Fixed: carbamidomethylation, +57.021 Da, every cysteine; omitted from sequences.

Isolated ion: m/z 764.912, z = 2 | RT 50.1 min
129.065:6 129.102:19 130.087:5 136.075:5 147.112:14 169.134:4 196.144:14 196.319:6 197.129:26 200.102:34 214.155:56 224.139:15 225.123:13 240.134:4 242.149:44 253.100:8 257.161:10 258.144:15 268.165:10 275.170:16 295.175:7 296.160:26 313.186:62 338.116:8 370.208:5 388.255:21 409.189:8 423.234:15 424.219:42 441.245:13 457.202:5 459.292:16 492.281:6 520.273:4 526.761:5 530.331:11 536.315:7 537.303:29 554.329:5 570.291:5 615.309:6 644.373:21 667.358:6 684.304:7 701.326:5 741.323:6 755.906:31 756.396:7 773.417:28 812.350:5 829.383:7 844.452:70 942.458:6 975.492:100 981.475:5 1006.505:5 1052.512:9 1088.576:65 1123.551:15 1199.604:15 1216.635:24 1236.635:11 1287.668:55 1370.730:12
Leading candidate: QLAQLMAENAALQK (0.99)
PTMs: none; Elemental formula: C65H113N19O21S; Theoretical neutral mass: 1527.8079 Da; Explained intensity: 83%; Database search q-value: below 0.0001; Measured neutral mass: 1527.809 Da; Order not fixed by the main ion series: Q1-L2
Labelled peaks:
975.49,y9
844.45,y8
1088.58,y10
313.19,b3
214.16,a2
1287.67,y12
242.15,b2
424.22,b4-NH3
200.10,int(AQ)
755.91,precursor-H2O²⁺
537.30,b5-NH3
773.42,y7
296.16,b3-NH3
1216.64,y11
388.26,y3
644.37,y6
129.10,y1-H2O
459.29,y4
275.17,y2
1123.55,b11-H2O
224.14,b2-H2O
258.14,y2-NH3
1199.60,y11-NH3
423.23,b4-H2O
147.11,y1
225.12,b2-NH3
441.25,b4
1236.64,b12-H2O
530.33,y5
257.16,y2-H2O
1052.51,b10-H2O
536.32,b5-H2O
295.18,b3-H2O
667.36,b6-H2O
130.09,y1-NH3
981.48,b9-H2O
370.21,int(NAAL)
554.33,b5

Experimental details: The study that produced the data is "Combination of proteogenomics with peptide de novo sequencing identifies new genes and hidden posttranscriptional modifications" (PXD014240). The material is from Sordaria macrospora. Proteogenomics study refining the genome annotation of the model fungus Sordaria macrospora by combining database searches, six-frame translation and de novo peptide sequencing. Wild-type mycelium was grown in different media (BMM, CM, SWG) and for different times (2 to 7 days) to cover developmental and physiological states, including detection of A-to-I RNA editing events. Conditions of this sample: strain: R19027 (wild type); genotype: wild type; genome: PRJNA391581; material: mycelium; time: 7 days; medium: BMM liquid medium; method: trypsin digestion, pH 8. Digestion enzyme: trypsin.